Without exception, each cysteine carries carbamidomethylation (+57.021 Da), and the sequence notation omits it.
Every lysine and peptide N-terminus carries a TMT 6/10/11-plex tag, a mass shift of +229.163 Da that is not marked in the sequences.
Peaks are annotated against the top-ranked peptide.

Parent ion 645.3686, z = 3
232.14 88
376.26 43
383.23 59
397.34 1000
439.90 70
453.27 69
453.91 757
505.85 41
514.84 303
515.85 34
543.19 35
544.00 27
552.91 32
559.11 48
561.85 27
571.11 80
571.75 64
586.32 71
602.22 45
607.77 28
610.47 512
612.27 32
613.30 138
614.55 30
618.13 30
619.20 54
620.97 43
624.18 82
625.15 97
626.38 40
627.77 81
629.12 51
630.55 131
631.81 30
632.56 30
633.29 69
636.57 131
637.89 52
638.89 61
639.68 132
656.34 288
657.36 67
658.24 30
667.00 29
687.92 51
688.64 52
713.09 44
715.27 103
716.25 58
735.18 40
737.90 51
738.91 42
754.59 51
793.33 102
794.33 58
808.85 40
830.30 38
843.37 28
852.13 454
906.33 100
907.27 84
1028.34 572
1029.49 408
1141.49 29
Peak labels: 232.14: y2 +GR, 559.11: y5 +VLD, 715.27: y7 +GV, 830.30: y8 +D, 1028.34: y10 +PT, 514.84: y10++, 1141.49: y11 +L, 543.19: b3 +DVV, 656.34: b4 +L, 793.33: b5 +H, 397.34: b5++, 906.33: b6 +L, 453.91: b6++, 552.91: b8++ +PT, 610.47: b9++ +D, 638.89: b10++ +G, 852.13: b14++, 657.36: b4 13C, 716.25: y7 13C, 1029.49: y10 13C
Proposed sequence: DVVLHLPTDGVVLDGR, high, 99%
Modified residues: only the fixed ones | Elemental formula: C83[13C]4H145N22[15N]O26 | Theoretical neutral mass: 1933.0836 Da | Precursor mass error: +0.2 ppm | Cleavages seen: 9 of 15 | From protein: Low-density lipoprotein receptor-related protein 11 (Lrp11, Q8CB67) | Protein positions: 200-215 | Protein's organism: Mus musculus | Precursor neutral mass: 1933.084 Da | Order not shown by the fragments: D1-V3, P7-T8, V12-D14, G15-R16

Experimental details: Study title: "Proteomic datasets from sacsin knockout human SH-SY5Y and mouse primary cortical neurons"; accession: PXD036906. The sample was prepared from Mus musculus. The digesting enzyme was trypsin. How were the ions fragmented? By CID. Fragments were measured at unit resolution, so match them within 0.5 m/z.